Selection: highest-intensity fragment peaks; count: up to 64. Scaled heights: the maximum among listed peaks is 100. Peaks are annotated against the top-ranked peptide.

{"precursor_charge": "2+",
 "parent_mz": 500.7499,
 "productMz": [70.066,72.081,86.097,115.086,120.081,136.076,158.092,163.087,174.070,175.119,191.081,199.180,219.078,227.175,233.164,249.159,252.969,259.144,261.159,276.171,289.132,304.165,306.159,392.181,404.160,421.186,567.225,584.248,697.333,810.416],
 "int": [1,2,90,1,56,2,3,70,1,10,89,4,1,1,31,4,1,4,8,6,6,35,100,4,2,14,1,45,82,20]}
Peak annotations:
175.119 y1 +R
306.159 y2 +M
421.186 y3 +D
584.248 y4 +Y
697.333 y5 +L
810.416 y6 +I
191.081 b1 +(carb)-F
304.165 b2 +I
158.092 y1-NH3
289.132 y2-NH3
404.160 y3-NH3
567.225 y4-NH3
163.087 a1
276.171 a2
199.180 int IL-CO
227.175 int IL
392.181 int LYD
86.097 Imm-L/I
120.081 Imm-F
136.076 Imm-Y
First choice: (carb)-FILYDMR (0.90)
Modified residues: carbamylation on the N-terminus
Calculated monoisotopic mass: 999.4848 Da
Mass error: +0.5 ppm
Matched intensity: 92%
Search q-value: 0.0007
Source protein: ADF-H domain-containing protein (NEMVEDRAFT_v1g236760, A7RYS8)
Measured neutral mass: 999.485 Da

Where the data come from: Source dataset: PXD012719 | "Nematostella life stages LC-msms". The sample is from Nematostella vectensis. Protease used: trypsin. The peptides were measured on Q Exactive. Fragment m/z values are singly charged equivalents where a charge could be assigned, and as recorded otherwise.